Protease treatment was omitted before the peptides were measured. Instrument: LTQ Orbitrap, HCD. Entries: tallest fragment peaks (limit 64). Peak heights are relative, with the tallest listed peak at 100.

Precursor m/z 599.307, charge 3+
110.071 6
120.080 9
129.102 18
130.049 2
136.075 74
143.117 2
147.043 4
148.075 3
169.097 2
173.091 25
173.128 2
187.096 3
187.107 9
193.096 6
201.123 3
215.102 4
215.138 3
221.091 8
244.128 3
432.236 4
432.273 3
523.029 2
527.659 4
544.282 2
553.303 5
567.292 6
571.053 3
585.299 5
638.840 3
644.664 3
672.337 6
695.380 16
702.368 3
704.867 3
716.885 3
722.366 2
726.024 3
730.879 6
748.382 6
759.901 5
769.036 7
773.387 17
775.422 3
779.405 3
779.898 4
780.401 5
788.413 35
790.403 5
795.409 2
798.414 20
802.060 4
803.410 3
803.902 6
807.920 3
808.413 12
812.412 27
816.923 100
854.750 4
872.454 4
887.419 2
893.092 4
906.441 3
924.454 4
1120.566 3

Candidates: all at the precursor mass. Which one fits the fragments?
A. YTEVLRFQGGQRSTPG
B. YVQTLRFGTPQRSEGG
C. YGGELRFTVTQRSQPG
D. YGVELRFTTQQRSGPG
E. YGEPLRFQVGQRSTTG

Chosen: C (YGGELRFTVTQRSQPG).

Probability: 0.99
Assignments:
120.080 → imm F
136.075 → imm Y
173.091 → y2
173.128 → internal TV-CO
193.096 → a2
201.123 → internal TV
221.091 → b2
544.282 → y5
638.840 → y11²⁺
672.337 → y6
695.380 → y12²⁺
704.867 → b12²⁺
748.382 → b13²⁺
759.901 → y13²⁺
773.387 → y7
779.405 → y14-H2O²⁺
779.898 → y14-NH3²⁺
780.401 → y14-NH3²⁺ 13C
788.413 → y14²⁺
803.410 → b14-H2O²⁺
803.902 → b14-NH3²⁺
807.920 → y15-H2O²⁺
808.413 → y15-NH3²⁺
812.412 → b14²⁺
816.923 → y15²⁺
872.454 → y8
906.441 → b8-H2O
924.454 → b8
1120.566 → y10